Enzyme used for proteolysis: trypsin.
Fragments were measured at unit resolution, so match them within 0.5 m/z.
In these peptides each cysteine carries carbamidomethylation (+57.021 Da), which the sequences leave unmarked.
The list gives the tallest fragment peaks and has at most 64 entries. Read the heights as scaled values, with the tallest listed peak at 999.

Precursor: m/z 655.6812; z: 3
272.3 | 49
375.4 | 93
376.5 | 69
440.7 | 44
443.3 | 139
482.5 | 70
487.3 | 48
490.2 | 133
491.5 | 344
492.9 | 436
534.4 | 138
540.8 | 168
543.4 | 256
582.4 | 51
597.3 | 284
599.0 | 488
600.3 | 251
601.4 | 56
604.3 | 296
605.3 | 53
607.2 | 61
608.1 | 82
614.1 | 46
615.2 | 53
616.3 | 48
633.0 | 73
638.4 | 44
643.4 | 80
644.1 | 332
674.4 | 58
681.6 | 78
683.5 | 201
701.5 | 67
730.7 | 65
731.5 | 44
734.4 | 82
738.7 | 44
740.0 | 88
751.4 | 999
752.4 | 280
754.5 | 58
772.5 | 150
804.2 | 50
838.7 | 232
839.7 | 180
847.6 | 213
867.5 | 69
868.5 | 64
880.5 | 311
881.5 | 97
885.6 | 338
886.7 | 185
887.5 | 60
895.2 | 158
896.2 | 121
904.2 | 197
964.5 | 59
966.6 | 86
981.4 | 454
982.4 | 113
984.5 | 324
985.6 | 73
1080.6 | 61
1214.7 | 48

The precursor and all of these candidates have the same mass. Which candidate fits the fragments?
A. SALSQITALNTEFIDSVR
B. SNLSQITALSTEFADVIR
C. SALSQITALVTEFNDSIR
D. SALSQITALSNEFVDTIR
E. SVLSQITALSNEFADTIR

Select C (SALSQITALVTEFNDSIR). Matching b and y ions: 16 for A, 1 for B, 26 for C, 17 for D and 0 for E.

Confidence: 0.99
Fragment assignments: 375.4 y3 +SIR; 490.2 y4 +D; 604.3 y5 +N; 751.4 y6 +F; 880.5 y7 +E; 440.7 y7²⁺; 981.4 y8 +T; 491.5 y8²⁺; 1080.6 y9 +V; 540.8 y9²⁺; 597.3 y10²⁺ +L; 633.0 y11²⁺ +A; 683.5 y12²⁺ +T; 740.0 y13²⁺ +I; 804.2 y14²⁺ +Q; 847.6 y15²⁺ +S; 904.2 y16²⁺ +L; 272.3 b3 +SAL; 487.3 b5 +SQ; 600.3 b6 +I; 701.5 b7 +T; 772.5 b8 +A; 885.6 b9 +L; 443.3 b9²⁺; 984.5 b10 +V; 492.9 b10²⁺; 543.4 b11²⁺ +T; 1214.7 b12 +E; 608.1 b12²⁺; 681.6 b13²⁺ +F; 734.4 y6-NH3; 964.5 y8-NH3; 674.4 y12-H2O²⁺; 895.2 y16-H2O²⁺; 582.4 b6-H2O; 754.5 b8-H2O; 867.5 b9-H2O; 966.6 b10-H2O; 534.4 b11-H2O²⁺; 599.0 b12-H2O²⁺; 601.4 b6 M+1; 605.3 y5 M+1; 752.4 y6 M+1; 881.5 y7 M+1; 886.7 b9 M+1; 982.4 y8 M+1; 985.6 b10 M+1